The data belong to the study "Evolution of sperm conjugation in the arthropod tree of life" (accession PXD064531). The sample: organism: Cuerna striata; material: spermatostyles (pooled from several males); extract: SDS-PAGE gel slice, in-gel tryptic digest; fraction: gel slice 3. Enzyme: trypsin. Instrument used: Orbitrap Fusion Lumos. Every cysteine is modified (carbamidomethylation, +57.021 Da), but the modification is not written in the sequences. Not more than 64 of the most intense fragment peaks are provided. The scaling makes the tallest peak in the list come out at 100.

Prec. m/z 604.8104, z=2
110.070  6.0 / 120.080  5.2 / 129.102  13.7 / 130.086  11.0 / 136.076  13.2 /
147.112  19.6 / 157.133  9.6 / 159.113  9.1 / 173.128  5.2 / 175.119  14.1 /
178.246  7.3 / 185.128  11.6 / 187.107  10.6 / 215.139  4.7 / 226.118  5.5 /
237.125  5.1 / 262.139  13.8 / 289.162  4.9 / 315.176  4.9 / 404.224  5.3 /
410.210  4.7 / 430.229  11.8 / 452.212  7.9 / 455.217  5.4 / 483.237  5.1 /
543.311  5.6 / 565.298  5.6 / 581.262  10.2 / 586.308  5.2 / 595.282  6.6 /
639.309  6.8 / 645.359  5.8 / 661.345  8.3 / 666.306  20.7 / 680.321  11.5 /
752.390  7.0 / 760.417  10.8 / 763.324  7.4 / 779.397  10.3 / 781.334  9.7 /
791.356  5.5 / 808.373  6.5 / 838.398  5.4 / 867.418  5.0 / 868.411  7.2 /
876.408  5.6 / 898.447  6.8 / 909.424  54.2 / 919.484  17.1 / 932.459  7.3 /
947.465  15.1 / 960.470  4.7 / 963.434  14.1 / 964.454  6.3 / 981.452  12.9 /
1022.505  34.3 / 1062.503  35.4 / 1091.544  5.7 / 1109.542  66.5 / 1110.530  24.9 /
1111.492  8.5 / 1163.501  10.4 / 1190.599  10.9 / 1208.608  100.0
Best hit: VSLTQDLPADK plus a sodium ion in place of a proton (+21.982 Da), site not determined
Confidence in the match: 90%
Explained peaks:
y1-H2O: 129.102
y1-NH3: 130.086
y1: 147.112
a2: 159.113
b2: 187.107
LT internal: 215.139
y2: 262.139
y4: 430.229
y8 2+: 455.217
y5: 543.311
b6: 666.306
y6: 680.321
b7: 779.397
y7-NH3: 791.356
y7: 808.373
y8: 909.424
y9: 1022.505
b10: 1062.503
y10: 1109.542
precursor: 1208.608